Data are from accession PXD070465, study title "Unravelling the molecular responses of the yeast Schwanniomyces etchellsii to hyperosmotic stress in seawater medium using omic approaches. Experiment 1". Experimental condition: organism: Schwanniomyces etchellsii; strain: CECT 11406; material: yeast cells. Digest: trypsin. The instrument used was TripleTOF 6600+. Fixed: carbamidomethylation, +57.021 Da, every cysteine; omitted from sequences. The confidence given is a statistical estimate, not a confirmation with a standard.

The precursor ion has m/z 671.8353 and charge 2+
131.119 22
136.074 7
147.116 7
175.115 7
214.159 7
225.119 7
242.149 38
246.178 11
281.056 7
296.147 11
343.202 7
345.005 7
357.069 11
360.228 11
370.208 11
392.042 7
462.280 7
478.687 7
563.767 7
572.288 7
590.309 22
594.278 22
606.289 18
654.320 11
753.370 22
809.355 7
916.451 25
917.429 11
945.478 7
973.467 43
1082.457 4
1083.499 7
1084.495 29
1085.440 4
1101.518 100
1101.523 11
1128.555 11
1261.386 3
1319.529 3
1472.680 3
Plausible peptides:
  LQQGYYETNVK (confidence 99%)
Modified residues: none | Error: -0.3 ppm | Bonds covered: 6 of 10 | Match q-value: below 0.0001 | Observed mass: 1341.656 Da | Order taken from the database: L1-Q2, E7-T8, V10-K11
Fragment matches: 973.467: y8 | 242.149: b2 | 1084.495: y9-NH3 | 916.451: y7 | 753.370: b6 | 590.309: y5 | 606.289: y10-H2O++ | 246.178: y2 | 360.228: y3 | 370.208: b3 | 1101.523: y9 | 136.074: imm. Y | 214.159: a2 | 225.119: b2-NH3 | 343.202: y3-NH3 | 572.288: b5-H2O | 1083.499: y9-H2O